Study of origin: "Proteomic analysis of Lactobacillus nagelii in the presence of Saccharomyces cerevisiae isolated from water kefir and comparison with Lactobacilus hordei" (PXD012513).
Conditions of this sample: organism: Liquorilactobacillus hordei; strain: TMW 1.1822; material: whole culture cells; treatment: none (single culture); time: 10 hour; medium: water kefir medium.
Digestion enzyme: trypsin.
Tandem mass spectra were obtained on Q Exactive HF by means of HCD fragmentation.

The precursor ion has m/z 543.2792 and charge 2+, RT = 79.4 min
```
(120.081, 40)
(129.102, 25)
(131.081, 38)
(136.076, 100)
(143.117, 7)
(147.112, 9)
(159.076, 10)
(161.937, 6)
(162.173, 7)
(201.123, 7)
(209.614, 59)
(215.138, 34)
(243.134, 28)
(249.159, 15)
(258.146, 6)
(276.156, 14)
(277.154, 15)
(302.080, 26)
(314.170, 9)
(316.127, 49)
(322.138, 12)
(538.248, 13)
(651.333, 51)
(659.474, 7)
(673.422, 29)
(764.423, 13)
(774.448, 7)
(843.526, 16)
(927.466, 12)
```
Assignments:
  120.081 immonium F
  129.102 y1-H2O
  131.081 a2
  136.076 immonium Y
  147.112 y1
  159.076 b2
  249.159 YL-CO internal
  258.146 y2-H2O
  276.156 y2
  277.154 YL internal
  322.138 b3
  538.248 y4
  651.333 y5
  764.423 y6
Best candidate: SAYLIFDEK
Est. probability: 99%
Molecular formula: C51H76N10O16; Calculated monoisotopic mass: 1084.5441 Da; Precursor mass error: -0.2 ppm; Intensity explained: 54%; Species: Liquorilactobacillus hordei; Precursor neutral mass: 1084.544 Da; Residues whose order the peaks leave open: S1-A2, F6-D7